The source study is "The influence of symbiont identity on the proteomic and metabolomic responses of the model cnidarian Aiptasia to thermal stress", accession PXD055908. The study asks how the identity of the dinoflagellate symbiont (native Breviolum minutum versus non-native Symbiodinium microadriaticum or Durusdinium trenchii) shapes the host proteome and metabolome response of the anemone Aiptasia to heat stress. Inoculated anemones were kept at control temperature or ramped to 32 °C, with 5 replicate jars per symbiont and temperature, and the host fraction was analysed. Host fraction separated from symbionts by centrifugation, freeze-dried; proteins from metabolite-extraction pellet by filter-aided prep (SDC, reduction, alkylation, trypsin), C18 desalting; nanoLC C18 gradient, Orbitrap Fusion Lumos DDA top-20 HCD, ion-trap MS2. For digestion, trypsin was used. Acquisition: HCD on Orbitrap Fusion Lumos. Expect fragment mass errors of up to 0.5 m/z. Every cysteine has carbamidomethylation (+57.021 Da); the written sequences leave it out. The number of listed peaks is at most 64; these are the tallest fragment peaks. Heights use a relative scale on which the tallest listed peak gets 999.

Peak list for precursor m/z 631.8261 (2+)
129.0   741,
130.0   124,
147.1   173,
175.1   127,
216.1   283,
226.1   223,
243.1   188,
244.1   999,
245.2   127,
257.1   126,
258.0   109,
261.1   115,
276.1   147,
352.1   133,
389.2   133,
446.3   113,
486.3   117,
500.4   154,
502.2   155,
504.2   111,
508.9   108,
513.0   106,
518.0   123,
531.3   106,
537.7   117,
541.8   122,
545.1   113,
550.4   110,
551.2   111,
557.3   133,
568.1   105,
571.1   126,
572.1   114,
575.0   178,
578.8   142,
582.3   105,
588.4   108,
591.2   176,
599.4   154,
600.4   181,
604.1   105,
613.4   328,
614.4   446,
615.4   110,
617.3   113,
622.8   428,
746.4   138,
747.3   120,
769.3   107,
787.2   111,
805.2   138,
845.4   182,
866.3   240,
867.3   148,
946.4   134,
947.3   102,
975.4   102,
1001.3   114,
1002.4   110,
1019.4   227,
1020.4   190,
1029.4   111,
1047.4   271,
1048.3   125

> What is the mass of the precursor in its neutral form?
That works out to 1261.638 Da: (m/z − 1.00728) × 2.

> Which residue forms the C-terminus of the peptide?
K, lysine.

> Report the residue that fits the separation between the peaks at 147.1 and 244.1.
The residue mass of proline (P) is 97.1, which matches the gap of 97.0.

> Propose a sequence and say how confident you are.
SKTNCVDTIPK (confident, 99%)

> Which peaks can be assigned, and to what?
129.0 y1-H2O, 147.1 y1, 216.1 b2, 226.1 y2-H2O, 244.1 y2, 588.4 y10(2+), 591.2 b5, 622.8 precursor-H2O(2+), 787.2 b7-H2O, 805.2 b7, 946.4 y8, 947.3 y8+i, 1001.3 b9-H2O, 1019.4 b9, 1047.4 y9, 1048.3 y9+i

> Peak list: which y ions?
y1, y2, y8, y9 and y10.

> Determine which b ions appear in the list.
b2, b5, b7 and b9.

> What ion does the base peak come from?
At m/z 244.1 the ion is y2, which denotes the last 2 residues (PK), charge 1+.

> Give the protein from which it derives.
Uncharacterized protein (A0A913WSA1), residues 28 to 38.